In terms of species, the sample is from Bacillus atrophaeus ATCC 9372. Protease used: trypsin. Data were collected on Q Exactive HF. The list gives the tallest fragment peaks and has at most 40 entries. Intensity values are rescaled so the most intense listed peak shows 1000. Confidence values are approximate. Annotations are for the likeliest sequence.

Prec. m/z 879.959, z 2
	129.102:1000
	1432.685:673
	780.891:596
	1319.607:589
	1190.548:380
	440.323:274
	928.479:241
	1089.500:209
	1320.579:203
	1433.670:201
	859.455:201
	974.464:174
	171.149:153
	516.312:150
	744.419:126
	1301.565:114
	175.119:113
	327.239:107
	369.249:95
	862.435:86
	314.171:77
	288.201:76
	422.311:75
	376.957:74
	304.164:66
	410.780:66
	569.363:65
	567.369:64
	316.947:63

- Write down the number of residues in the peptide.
  15 residues in total.

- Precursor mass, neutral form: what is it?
  Using (m/z − 1.00728) × 2, the mass is 1757.903 Da.

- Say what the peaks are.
  a2 = 171.15 | y1 = 175.12 | y2 = 288.20 | b3 = 327.24 | b4-H2O = 422.31 | b4 = 440.32 | y4 = 516.31 | b5 = 569.36 | y6 = 744.42 | y13²⁺ = 780.89 | y7 = 859.46 | y8 = 974.46 | y9 = 1089.50 | y10 = 1190.55 | y11-H2O = 1301.57 | y11 = 1319.61 | y12 = 1432.69

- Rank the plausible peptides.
  VVKLETDDDLDEVLR
Confidence: high, 99%
Runners-up: none found

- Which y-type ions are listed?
  y1, y2, y4, y6, y7, y8, y9, y10, y11, y12 and y13.

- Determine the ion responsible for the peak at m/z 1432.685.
  Assignment for m/z 1432.685: y12, i.e. the last 12 residues (LETDDDLDEVLR), charge 1+.